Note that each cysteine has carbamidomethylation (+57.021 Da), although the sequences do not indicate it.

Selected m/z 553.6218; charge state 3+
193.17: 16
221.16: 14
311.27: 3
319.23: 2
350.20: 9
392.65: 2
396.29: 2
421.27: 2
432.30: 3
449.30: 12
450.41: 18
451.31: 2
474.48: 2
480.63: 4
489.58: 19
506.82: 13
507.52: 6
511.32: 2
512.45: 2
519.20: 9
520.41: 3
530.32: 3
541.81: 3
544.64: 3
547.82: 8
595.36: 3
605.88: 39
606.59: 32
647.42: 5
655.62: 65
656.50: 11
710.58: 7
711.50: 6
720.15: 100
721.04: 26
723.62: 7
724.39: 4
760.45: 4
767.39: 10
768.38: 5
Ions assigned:
mz,ion
720.15,y13++
655.62,y12++
605.88,y11++
450.41,y8++
193.17,a2
221.16,b2
506.82,y9++
449.30,b4
767.39,y7-NH3
350.20,b3
768.38,y7-NH3 isotope
647.42,b6
760.45,b7
595.36,b11++
530.32,b5-H2O
421.27,a4
Best candidate: GYEVVVLDNLSTGHR
Confidence in the match: near certain, 99%
PTMs: none | Elemental formula: C72H115N21O24 | Bond coverage: 6 of 14

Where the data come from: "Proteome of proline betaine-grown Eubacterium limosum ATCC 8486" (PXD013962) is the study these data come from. The sample under study is from Eubacterium limosum. Anaerobic cultures harvested at OD600 0.45; cryogrinding, RIPA and urea/thiourea lysis, TCA precipitation, trypsin digestion; 2D LC (high-pH C18, 8 fractions, then low-pH C18) on Orbitrap Fusion with CID/ETD ion-trap MS2. The sample: strain: ATCC 8486; material: cells; medium: defined medium with 50 mM proline betaine; treatment: growth substrate proline betaine. Proteins were subjected to digestion with trypsin. Acquisition instrument: Orbitrap Fusion. Fragment m/z values are accurate only to about 0.5.